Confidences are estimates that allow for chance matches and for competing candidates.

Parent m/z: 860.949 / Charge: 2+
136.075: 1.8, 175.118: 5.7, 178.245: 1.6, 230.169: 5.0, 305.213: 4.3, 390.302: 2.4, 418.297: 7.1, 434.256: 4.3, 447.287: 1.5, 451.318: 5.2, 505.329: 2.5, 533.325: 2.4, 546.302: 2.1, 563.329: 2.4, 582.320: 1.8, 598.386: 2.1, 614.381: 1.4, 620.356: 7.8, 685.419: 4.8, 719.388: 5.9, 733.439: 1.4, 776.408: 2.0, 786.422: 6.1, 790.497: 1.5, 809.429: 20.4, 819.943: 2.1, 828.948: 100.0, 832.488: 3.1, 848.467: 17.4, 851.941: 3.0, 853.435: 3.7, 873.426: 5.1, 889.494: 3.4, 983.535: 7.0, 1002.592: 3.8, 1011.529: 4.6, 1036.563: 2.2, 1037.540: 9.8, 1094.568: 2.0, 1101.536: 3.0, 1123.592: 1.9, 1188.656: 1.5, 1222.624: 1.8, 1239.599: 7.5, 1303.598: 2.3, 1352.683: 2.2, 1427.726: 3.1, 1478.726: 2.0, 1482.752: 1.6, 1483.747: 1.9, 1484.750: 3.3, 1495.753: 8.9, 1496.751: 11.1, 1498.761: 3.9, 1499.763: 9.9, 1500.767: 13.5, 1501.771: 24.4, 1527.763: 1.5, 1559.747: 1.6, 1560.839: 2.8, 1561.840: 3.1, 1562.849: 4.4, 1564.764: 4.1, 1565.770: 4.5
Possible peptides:
  (tmtpro)-LSDLDYM(ox)QFIR 99%
Theoretical neutral mass: 1719.8826 Da | Matched intensity: 56% | Bonds covered: 8 of 10 | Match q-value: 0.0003 | Source protein: Small ribosomal subunit protein uS9m (MRPS9, P82933) | Location: 213-223 | Species: Homo sapiens | Measured neutral mass: 1719.883 Da
Assigned peaks: 136.075: immonium Y; 175.118: y1; 305.213: intact tag; 390.302: a1; 418.297: b1; 505.329: b2; 546.302: y4-NH3; 563.329: y4; 620.356: b3; 733.439: b4; 809.429: y6-CH4SO; 828.948: p-CH4SO++; 848.467: b5; 851.941: p-H2O++; 873.426: y6; 983.535: a6; 1011.529: b6; 1037.540: y8-CH4SO; 1094.568: b7-CH4SO; 1101.536: y8; 1222.624: b8-CH4SO; 1239.599: y10-CH4SO; 1303.598: y10

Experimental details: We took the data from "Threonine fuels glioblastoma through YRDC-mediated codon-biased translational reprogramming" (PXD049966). Source organism: Homo sapiens. Recorded for this sample: strain: GSC456; material: glioblastoma stem cells; health: glioblastoma; fraction: 04. The digesting enzyme was trypsin. The measurements used Orbitrap Fusion Lumos as the mass spectrometer and HCD for fragmentation.